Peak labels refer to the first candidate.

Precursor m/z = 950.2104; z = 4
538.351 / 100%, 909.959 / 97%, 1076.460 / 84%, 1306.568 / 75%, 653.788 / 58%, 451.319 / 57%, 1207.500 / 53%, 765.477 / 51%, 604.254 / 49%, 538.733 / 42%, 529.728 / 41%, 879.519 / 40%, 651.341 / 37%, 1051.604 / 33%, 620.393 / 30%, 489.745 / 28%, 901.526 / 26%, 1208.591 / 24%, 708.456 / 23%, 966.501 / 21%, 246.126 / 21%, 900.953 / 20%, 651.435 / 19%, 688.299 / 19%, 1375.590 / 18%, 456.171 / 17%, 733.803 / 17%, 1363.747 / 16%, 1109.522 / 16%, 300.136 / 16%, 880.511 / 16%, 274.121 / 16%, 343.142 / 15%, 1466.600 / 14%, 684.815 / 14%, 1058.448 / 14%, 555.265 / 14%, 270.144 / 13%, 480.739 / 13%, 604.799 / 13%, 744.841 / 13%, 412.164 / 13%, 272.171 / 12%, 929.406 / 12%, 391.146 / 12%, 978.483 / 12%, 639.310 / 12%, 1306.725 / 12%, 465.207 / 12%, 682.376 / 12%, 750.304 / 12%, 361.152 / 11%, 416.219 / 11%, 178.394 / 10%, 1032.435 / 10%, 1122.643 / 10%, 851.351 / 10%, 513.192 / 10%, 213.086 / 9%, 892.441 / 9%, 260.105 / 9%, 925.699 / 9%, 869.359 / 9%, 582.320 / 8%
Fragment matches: 451.319 = y1, 538.351 = y2, 651.435 = y3, 708.456 = y4, 765.477 = y5, 879.519 = y6, 1051.604 = y8, 1122.643 = y9, 1306.725 = y11, 1363.747 = y12, 682.376 = y12^2+, 909.959 = y17^2+, 966.501 = y18^2+, 582.320 = b2, 1076.460 = b6, 1207.500 = b7, 1306.568 = b8, 1466.600 = b9, 900.953 = y17-H2O^2+, 651.341 = b3-H3PO4, 929.406 = b5-H2O, 978.483 = b6-H3PO4, 1058.448 = b6-H2O, 1109.522 = b7-H3PO4, 1208.591 = b8-H3PO4, 213.086 = int(PD), 246.126 = int(C[Carbamidomethyl]I-CO), 260.105 = int(VC[Carbamidomethyl]), 274.121 = int(C[Carbamidomethyl]I), 343.142 = int(C[Carbamidomethyl]IS-H2O), 361.152 = int(C[Carbamidomethyl]IS), 391.146 = int(MVC[Carbamidomethyl]), 456.171 = int(PDGGE), 513.192 = int(PDGGEG)
Peptide: [TMTpro]-NYS[Phospho]PTEMVC[Carbamidomethyl]ISSLLPDGGEGPSATANGGLSK[TMTpro]
Certainty: 99%
Formula: C146[13C]14H260N37[15N]4O58PS2; Protein match: P-selectin glycoprotein ligand 1 (SELPLG, Q14242); Taxon: Homo sapiens

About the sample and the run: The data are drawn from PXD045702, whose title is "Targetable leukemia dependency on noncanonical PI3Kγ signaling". Sample from Homo sapiens. Sample details: extract: phosphopeptide enrichment (Fe-NTA). The peptides result from digestion with trypsin. Instrument: Orbitrap Fusion Lumos, HCD.